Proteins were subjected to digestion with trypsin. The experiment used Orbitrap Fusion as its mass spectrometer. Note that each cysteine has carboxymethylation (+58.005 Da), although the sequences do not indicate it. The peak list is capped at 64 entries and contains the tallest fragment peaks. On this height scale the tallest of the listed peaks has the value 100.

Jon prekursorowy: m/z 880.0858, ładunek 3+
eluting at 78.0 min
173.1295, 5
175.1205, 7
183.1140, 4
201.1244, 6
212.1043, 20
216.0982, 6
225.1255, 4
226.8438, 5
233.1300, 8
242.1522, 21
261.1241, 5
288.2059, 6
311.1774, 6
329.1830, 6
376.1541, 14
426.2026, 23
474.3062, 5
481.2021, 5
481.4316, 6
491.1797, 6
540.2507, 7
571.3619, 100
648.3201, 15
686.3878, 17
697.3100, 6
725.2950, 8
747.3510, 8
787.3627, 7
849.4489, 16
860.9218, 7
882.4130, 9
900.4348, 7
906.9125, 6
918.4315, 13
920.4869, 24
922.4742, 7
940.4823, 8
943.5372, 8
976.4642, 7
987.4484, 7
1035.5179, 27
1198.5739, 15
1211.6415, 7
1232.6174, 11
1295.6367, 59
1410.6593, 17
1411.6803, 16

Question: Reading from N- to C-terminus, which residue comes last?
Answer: Arginine [R].

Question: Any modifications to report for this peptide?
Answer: No modifications to list.

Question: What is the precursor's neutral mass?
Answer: By the relation M = (m/z − 1.00728) × 3, M is 2637.236 Da.

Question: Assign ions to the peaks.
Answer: 175.12 y1 +R | 288.21 y2 +L | 474.31 y4 +SV | 571.36 y5 +P | 686.39 y6 +D | 849.45 y7 +Y | 920.49 y8 +A | 1035.52 y9 +D | 1198.57 y10 +Y | 1295.64 y11 +P | 648.32 y11^2 | 1410.66 y12 +D | 860.92 y15^2 +PNV | 242.15 b2 +IQ | 329.18 b3 +S | 918.43 b8 | 697.31 y12-NH3^2 | 225.13 b2-NH3 | 311.18 b3-H2O | 787.36 b7-NH3 | 900.43 b8-H2O | 212.10 int(NP) | 216.10 int(QS) | 233.13 int(PY-CO) | 261.12 int(PY) | 376.15 int(DPY) | 426.20 int(PNVD) | 491.18 int(DPYD)

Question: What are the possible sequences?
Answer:
1. IQSWSTTNPNVDPYDAYDPSVLR	99%

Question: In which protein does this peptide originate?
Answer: Striatin (Strn, O55106), residues 540 to 562.

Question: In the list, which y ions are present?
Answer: y1, y2, y4, y5, y6, y7, y8, y9, y10, y11, y12 and y15.

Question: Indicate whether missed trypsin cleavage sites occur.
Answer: No missed sites.